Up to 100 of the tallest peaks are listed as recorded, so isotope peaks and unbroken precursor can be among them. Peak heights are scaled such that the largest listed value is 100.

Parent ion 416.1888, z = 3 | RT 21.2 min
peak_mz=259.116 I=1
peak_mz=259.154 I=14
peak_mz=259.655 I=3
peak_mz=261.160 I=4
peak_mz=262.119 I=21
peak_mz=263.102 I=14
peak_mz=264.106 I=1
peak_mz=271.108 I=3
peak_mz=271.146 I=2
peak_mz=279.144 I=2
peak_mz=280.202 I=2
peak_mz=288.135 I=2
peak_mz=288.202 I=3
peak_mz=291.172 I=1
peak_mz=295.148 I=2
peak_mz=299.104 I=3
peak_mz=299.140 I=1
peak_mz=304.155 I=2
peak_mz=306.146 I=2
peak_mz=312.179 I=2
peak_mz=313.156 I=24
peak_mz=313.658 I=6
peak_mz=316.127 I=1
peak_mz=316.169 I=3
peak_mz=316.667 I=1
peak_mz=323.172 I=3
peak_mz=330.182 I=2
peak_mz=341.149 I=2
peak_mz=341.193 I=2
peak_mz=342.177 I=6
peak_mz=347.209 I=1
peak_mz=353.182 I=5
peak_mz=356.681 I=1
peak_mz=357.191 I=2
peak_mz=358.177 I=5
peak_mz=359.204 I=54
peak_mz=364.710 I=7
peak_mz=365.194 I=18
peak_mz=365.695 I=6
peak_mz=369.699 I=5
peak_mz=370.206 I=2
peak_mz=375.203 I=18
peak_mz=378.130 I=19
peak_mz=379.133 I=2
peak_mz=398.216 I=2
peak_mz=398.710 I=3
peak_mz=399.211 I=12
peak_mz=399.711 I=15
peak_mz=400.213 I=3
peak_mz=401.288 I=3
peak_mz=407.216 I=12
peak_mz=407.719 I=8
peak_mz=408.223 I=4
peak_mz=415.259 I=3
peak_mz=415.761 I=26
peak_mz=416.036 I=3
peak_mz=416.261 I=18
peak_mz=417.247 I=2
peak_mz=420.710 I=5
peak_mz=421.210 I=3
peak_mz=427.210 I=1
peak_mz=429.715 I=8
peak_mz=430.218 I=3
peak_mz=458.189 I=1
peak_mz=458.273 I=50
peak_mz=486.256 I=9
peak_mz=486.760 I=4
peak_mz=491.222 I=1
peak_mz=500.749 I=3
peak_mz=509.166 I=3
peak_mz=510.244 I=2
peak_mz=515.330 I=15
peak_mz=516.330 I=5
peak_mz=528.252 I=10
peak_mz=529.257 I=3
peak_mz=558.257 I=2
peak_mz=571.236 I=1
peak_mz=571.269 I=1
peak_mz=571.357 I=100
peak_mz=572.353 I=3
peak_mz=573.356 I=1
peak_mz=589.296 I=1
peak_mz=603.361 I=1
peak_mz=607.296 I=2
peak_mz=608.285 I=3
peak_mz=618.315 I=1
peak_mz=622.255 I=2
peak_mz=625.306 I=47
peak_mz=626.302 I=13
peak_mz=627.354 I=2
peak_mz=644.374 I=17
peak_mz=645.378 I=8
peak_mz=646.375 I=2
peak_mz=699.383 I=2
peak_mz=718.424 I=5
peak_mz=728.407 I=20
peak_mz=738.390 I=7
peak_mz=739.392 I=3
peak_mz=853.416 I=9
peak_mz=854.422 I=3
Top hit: MDFDLPESHR, very high, 99%
Modified residues: none; Elemental formula: C53H79N15O18S; Precursor mass error: -0.2 ppm; Matched intensity: 23%; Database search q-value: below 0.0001; Observed mass: 1245.545 Da; Order taken from the database: H9-R10
Interpreted peaks: 295.148 y2-NH3, 304.155 y5-H2O 2+, 312.179 y2, 313.156 y5 2+, 313.658 y5 2+ M+1, 369.699 y6 2+, 378.130 internal DFD, 379.133 internal DFD M+1, 399.211 y3, 400.213 y3 M+1, 427.210 y7 2+, 500.749 y8 2+, 509.166 b4, 510.244 y4-H2O, 528.252 y4, 529.257 y4 M+1, 558.257 y9 2+, 607.296 y5-H2O, 608.285 y5-NH3, 622.255 b5, 625.306 y5, 738.390 y6, 739.392 y6 M+1, 853.416 y7, 854.422 y7 M+1
Another precursor seems to contribute: NFLVPSR [z=2] - 262.119 b2, 359.204 y3, 375.203 b3, 458.273 y4, 571.357 y5, 718.424 y6

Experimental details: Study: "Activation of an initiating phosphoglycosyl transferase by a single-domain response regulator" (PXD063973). The sample is from Myxococcus xanthus DK 1622. Sample details: strain: DK1622 background; material: cells. The proteins were cleaved with trypsin. Note that the data were acquired on Orbitrap Exploris 480 with HCD fragmentation.